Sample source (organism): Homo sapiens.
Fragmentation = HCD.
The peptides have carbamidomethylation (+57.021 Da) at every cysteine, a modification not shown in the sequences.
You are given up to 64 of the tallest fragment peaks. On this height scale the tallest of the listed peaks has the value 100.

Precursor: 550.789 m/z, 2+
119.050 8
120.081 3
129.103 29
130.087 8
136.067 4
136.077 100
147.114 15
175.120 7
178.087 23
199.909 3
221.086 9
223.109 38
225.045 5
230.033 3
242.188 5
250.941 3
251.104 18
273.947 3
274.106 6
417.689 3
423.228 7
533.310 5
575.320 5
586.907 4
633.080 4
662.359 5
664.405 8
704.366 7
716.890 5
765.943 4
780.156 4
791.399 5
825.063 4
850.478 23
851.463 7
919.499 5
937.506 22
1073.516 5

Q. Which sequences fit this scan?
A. YSGELKFEK 0.99

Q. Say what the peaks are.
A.
136.077 imm(Y)
223.109 a2
129.103 y1-H2O
850.478 y7
937.506 y8
251.104 b2
147.114 y1
130.087 y1-NH3
664.405 y5
423.228 y3
274.106 SGE internal
242.188 LK internal
919.499 y8-H2O
533.310 y4-H2O
120.081 imm(F)

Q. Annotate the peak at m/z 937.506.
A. Identity of m/z 937.506: y8 - the last 8 residues (SGELKFEK), charge 1+.